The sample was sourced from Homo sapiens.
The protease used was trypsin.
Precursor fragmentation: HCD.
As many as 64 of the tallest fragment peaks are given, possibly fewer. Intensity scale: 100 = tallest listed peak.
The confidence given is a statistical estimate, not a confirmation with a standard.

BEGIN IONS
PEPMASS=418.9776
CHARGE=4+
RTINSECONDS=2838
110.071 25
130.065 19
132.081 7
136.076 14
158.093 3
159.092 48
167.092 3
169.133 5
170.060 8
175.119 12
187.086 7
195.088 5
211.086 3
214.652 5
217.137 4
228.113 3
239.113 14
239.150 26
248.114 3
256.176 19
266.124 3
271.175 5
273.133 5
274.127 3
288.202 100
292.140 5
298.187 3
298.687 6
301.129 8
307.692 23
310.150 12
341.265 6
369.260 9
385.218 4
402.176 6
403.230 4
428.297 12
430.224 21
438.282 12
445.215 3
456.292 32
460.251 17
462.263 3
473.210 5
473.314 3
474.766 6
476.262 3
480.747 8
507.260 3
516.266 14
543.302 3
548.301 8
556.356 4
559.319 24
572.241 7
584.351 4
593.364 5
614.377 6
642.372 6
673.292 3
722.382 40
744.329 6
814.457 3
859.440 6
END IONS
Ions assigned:
- 175.119: y1+
- 288.202: y2+
- 403.230: y3+
- 460.251: y4+
- 559.319: y5+
- 722.382: y6+
- 859.440: y7+
- 430.224: y7++
- 480.747: y8++
- 516.266: y9++
- 256.176: b2+
- 369.260: b3+
- 456.292: b4+
- 642.372: b5+
- 814.457: b7+
- 476.262: b8++
- 158.093: y1-NH3+
- 271.175: y2-NH3+
- 385.218: y3-H2O+
- 507.260: y9-H2O++
- 239.150: b2-NH3+
- 438.282: b4-H2O+
- 341.265: a3+
- 428.297: a4+
- 614.377: a5+
- 239.113: int TH
- 273.133: int HY-CO
- 292.140: int ATH-H2O
- 301.129: int HY
- 310.150: int ATH
- 402.176: int THY
- 473.210: int ATHY
- 543.302: int RLSW
- 110.071: imm H
- 136.076: imm Y
- 159.092: imm W
Proposed peptide: VRLSWATHYVGDLR
How sure: almost certain, 99%
Modified residues: none | Elemental formula: C76H117N23O20 | Monoisotopic mass: 1671.8845 Da | Mass error: -1.9 ppm | Explained intensity: 77% | Cleavages seen: 12 of 13 | Protein's organism: Homo sapiens | Neutral mass: 1671.881 Da